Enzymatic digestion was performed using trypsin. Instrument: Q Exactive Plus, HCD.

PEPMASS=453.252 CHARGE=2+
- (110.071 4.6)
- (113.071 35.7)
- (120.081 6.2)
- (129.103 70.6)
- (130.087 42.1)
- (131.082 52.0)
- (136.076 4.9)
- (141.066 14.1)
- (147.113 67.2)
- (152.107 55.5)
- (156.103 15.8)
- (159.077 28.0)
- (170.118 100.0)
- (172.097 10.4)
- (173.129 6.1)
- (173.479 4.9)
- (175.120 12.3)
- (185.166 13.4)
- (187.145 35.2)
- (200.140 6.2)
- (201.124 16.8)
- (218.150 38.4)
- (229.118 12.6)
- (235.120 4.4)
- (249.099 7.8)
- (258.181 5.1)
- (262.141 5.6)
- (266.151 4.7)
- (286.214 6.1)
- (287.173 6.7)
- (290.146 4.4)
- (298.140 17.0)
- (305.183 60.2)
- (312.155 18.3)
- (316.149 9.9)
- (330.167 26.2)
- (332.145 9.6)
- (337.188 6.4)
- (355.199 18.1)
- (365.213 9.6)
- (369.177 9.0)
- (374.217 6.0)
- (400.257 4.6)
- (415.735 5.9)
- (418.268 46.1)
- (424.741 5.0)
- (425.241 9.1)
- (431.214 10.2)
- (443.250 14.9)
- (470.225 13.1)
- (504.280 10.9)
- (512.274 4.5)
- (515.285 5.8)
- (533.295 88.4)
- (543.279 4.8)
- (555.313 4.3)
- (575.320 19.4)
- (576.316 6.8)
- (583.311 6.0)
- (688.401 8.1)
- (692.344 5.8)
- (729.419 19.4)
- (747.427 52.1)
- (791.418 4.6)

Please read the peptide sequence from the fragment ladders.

The precursor is at m/z 453.252, its charge is 2+, and its neutral mass is 904.489 Da.

y fragments, read from the C-terminus, starting with one water and one proton (19.018):
y1 147.113: +128.095 = K
y2 218.150: +71.037 = A
y3 305.183: +87.033 = S
y4 418.268: +113.085 = L/I
y5 533.295: +115.027 = D
y? 747.427: +214.132 = a gap (could be L/I + T, in either order)
From the last y ion to the whole peptide (MH+): 158.07 = a gap (could be A + S, or G + T, in either order)

Together the steps give [158.07][214.132]DLSAK, with each open stretch written as its mass. Leu and Ile weigh the same, so both are written L.

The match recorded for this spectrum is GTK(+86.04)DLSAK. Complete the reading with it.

- GT: calculated 158.069, observed 158.07
- K(+86.04): calculated 214.132, observed 214.132
Peptide mass: 904.487 Da (calculated).

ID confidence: fairly high
Fragment assignments: 533.295 y5, 129.103 y1-H2O, 147.113 y1, 305.183 y3, 747.427 y6, 131.082 a2, 418.268 y4, 130.087 y1-NH3, 218.150 y2, 159.077 b2, 330.167 internal-K(+86.04)D, 729.419 y6-H2O, 355.199 b3-H2O, 298.140 internal-DLS-H2O, 201.124 y2-NH3, 443.250 internal-K(+86.04)DL, 141.066 b2-H2O, 470.225 b4-H2O, 229.118 internal-DL, 431.214 internal-TK(+86.04)D, 316.149 internal-DLS, 365.213 y6-H2O++, 287.173 y3-H2O, 200.140 y2-H2O, 374.217 y6++, 583.311 b5-H2O, 415.735 y7-H2O++, 515.285 y5-H2O, 424.741 y7++, 400.257 y4-H2O